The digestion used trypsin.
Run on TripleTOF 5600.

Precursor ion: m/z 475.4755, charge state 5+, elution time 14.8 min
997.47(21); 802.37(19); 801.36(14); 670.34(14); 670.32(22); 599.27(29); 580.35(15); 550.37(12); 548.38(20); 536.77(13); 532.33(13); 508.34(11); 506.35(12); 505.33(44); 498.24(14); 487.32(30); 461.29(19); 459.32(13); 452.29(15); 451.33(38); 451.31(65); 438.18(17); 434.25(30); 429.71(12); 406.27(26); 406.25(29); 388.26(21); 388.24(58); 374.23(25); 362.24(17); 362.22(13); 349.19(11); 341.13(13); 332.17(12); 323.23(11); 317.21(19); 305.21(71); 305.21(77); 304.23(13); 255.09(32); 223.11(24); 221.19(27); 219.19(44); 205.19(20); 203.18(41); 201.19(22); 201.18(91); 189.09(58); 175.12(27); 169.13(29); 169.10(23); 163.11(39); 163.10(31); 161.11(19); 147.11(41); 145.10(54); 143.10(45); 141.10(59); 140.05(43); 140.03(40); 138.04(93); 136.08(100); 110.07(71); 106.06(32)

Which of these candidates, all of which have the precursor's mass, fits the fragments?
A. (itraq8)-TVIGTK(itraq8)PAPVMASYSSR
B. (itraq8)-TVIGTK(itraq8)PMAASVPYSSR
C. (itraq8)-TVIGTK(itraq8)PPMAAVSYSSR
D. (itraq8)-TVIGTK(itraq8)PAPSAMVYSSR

It's A: (itraq8)-TVIGTK(itraq8)PAPVMASYSSR.

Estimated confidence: almost certain
What each peak is: 136.08 [imm(Y)], 175.12 [y_1], 305.21 [whole tag], 349.19 [y_3], 406.25 [b_1], 487.32 [b_2-H2O], 505.33 [b_2], 599.27 [y_5], 670.32 [y_6], 801.36 [y_7], 997.47 [y_9]